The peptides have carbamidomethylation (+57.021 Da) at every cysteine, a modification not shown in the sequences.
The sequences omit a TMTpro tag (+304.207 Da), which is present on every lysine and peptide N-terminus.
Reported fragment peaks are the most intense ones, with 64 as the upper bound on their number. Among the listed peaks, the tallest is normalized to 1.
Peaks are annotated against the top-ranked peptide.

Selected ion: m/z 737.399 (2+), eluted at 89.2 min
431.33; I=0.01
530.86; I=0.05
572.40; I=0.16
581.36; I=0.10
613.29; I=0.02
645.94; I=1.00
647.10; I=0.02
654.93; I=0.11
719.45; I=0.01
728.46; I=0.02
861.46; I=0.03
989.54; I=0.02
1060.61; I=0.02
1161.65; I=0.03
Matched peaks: 613.29 y5+, 861.46 b5+, 989.54 b6+, 1060.61 b7+, 1161.65 b8+
Putative peptide: SVQEIQATFF [0.90]
Modifications: only the fixed ones | Chemical formula: C62[13C]7H105N13[15N]2O20 | Monoisotopic mass: 1472.7836 Da | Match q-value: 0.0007 | Neutral mass: 1472.783 Da | Residues whose order the peaks leave open: S1-I5

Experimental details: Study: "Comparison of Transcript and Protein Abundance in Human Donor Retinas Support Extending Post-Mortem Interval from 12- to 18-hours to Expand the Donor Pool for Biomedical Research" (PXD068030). Sample species: Homo sapiens. Digestion was done with trypsin. Fragment spectra were generated by CID and measured on Orbitrap Eclipse. Fragment tolerance: 0.5 m/z.